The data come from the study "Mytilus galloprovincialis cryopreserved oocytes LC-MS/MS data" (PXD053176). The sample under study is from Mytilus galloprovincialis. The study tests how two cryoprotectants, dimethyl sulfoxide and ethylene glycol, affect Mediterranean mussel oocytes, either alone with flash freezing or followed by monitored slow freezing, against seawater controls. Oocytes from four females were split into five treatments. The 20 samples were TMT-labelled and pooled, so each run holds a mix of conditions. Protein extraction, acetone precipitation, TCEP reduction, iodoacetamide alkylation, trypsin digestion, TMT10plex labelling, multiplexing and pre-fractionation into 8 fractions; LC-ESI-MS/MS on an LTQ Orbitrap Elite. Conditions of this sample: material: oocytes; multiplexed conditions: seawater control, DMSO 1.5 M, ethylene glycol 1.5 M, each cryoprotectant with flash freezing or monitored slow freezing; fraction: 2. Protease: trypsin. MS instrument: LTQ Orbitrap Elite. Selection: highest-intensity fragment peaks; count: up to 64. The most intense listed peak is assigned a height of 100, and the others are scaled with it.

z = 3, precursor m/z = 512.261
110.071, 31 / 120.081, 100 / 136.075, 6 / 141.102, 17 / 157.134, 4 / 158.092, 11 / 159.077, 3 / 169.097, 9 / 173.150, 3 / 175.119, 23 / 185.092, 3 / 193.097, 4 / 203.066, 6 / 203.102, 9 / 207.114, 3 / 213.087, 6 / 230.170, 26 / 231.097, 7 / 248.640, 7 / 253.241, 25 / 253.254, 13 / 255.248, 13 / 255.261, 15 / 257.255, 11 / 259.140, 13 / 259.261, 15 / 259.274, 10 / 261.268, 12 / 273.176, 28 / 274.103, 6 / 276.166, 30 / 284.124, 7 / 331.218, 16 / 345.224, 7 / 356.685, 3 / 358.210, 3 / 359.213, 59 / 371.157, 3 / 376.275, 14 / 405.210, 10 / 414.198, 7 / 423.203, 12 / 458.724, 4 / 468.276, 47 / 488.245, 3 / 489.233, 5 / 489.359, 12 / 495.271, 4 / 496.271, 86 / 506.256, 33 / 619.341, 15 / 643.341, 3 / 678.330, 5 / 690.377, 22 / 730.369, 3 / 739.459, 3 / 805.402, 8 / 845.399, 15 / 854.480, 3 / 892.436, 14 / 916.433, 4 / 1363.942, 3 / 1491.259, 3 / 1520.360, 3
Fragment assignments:
ion	m/z
immonium H	110.071
immonium F	120.081
y1-NH3	158.092
y1	175.119
int(SD)	203.066
int(TE-CO)	203.102
int(TE-H2O)	213.087
tag ion	230.170
int(TE)	231.097
b2 2+	248.640
y2-NH3	259.140
int(SDA)	274.103
y2	276.166
a1	331.218
b4-H2O 2+	356.685
b1	359.213
y3	405.210
b5-H2O 2+	414.198
b5 2+	423.203
b6 2+	458.724
a2	468.276
y4-H2O	488.245
y4-NH3	489.233
b2	496.271
y4	506.256
y5	619.341
b3	643.341
y6	690.377
b4	730.369
y7	805.402
b5	845.399
y8	892.436
b6	916.433
Rank 1: (tmt)-EHFSDAITETR (prob. 99%)
Molecular formula: C63[13C]4H104N17[15N]O23; Calculated mass: 1533.7626 Da; From protein: Coiled-coil-helix-coiled-coil-helix domain-containing protein 3, mitochondrial (MGAL_10B029209, A0A8B6HGJ1); Location: 50-60; Residues whose order the peaks leave open: none